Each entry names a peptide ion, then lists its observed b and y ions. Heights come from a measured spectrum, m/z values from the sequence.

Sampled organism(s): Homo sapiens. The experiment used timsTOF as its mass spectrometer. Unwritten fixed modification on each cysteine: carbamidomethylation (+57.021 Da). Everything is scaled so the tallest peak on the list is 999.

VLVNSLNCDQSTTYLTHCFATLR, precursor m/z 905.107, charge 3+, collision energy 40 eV
213.160 549 b2
312.228 431 b3
426.271 687 b4
452.727 899 y7 2+
503.250 743 y8 2+
513.303 300 b5
559.792 393 y9 2+
607.356 705 y5
626.387 631 b6
641.324 637 y10 2+
691.848 487 y11 2+
740.430 312 b7
767.387 312 y6
904.446 431 y7
907.431 287 y15 2+
987.446 431 y16 2+
1005.493 493 y8
1044.467 500 y17 2+
1101.009 481 y18 2+
1118.578 237 y9
1144.525 999 y19 2+
1201.547 325 y20 2+
1251.081 887 y21 2+
1281.641 250 y10
1307.623 606 y22 2+

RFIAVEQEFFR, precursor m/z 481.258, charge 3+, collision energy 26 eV
322.187 964 y2
488.298 476 b4
587.366 929 b5
598.298 825 y4
716.409 337 b6
726.357 801 y5
844.468 999 b7
855.400 801 y6
954.468 593 y7

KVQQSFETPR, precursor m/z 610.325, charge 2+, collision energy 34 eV
272.172 765 y2
356.229 734 b3
373.219 819 y3
502.262 539 y4
649.330 531 y5
718.388 398 b6
736.362 999 y6
847.431 336 b7
864.421 460 y7
948.479 453 b8
992.480 718 y8
1091.548 702 y9

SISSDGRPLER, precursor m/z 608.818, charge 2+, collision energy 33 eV
514.298 808 y4
703.337 893 b7
842.448 999 y7
913.474 584 b9
929.480 893 y8
1042.516 372 b10

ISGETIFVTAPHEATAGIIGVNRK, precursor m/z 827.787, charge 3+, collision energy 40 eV
258.145 162 b3
387.187 403 b4
417.257 159 y3
428.772 310 y8 2+
488.235 82 b5
573.347 294 y5
601.319 82 b6
686.431 110 y6
731.910 280 y14 2+
748.388 140 b7
767.428 209 y15 2+
799.515 96 y7
817.952 409 y16 2+
841.923 126 b17 2+
847.456 110 b8
856.536 165 y8
867.487 269 y17 2+
898.465 203 b18 2+
927.573 88 y9
941.021 999 y18 2+
997.563 343 y19 2+
1019.541 99 b10
1028.621 159 y10
1048.087 379 y20 2+
1099.658 159 y11
1112.608 313 y21 2+
1141.119 214 y22 2+
1184.635 414 y23 2+
1228.701 126 y12
1462.812 88 y14